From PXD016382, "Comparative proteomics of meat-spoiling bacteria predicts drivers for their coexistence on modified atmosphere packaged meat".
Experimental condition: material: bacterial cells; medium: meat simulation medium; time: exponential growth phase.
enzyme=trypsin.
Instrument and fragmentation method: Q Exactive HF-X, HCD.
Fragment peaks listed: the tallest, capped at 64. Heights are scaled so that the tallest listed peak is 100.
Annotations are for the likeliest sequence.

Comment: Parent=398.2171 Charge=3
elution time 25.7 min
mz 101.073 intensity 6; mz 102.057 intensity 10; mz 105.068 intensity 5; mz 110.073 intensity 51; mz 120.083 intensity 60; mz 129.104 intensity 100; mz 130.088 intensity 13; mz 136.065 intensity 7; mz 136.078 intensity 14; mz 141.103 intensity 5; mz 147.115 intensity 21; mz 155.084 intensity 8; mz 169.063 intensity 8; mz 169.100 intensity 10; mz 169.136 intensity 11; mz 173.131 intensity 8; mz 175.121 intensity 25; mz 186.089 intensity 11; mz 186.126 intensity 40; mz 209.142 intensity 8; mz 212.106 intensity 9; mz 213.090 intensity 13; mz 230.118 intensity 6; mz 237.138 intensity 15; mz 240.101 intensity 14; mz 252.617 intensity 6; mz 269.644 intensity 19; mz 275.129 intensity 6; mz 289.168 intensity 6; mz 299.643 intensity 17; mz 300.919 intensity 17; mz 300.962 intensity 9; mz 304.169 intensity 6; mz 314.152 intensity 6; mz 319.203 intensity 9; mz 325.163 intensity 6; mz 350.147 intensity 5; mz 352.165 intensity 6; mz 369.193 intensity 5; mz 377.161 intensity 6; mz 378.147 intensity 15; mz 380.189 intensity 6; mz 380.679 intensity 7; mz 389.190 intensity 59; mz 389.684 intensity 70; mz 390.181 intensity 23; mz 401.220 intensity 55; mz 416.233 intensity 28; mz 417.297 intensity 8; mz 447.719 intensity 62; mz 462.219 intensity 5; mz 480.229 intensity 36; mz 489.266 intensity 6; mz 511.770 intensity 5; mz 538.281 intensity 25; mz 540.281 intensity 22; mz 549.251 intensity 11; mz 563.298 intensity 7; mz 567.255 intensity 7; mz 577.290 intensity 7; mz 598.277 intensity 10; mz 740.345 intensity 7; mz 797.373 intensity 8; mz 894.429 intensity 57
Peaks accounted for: 147.115 -> y1 +K; 319.203 -> y3 +AT; 577.290 -> y5 +EE; 740.345 -> y6 +Y; 797.373 -> y7 +G; 894.429 -> y8 +P; 447.719 -> y8++; 511.770 -> y9++ +K; 540.281 -> y10++ +G; 129.104 -> y1-H2O; 130.088 -> y1-NH3; 390.181 -> y7-H2O++; 141.103 -> b3-H2O++; 102.057 -> immonium E; 136.078 -> immonium Y
Best candidate: LGKPGYEEATK
How sure: 99%
Modifications: none; Molecular formula: C53H85N13O18; Precursor error: +13.3 ppm; Bonds covered: 8 of 10; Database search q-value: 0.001; Neutral mass: 1191.629 Da; Cleavage: one end was not made by the enzyme; Residues the ladder does not order: A9-T10